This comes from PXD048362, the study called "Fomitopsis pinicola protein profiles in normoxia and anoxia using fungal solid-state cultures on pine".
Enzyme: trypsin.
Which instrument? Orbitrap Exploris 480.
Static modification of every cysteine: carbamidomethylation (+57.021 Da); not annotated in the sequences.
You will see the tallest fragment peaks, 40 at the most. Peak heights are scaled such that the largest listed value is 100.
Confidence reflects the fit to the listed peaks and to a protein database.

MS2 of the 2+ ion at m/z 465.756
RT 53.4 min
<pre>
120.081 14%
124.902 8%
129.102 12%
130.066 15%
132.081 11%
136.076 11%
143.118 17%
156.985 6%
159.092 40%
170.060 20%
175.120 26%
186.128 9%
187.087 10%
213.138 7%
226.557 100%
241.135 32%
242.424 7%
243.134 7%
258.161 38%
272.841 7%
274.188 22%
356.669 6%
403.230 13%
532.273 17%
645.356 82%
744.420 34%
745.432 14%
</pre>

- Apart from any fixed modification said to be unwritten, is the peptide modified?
  None to report.

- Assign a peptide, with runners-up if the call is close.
  WVLEEVR [99%]

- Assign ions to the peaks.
  imm. W 159.092
y1 175.120
internal LE 243.134
a2 258.161
y2 274.188
y3 403.230
y4 532.273
y5 645.356
y6 744.420

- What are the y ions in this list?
  y1, y2, y3, y4, y5 and y6.

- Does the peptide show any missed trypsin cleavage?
  No missed sites.

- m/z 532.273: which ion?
  m/z 532.273 is labelled y4, which refers to the last 4 residues (EEVR), charge 1+.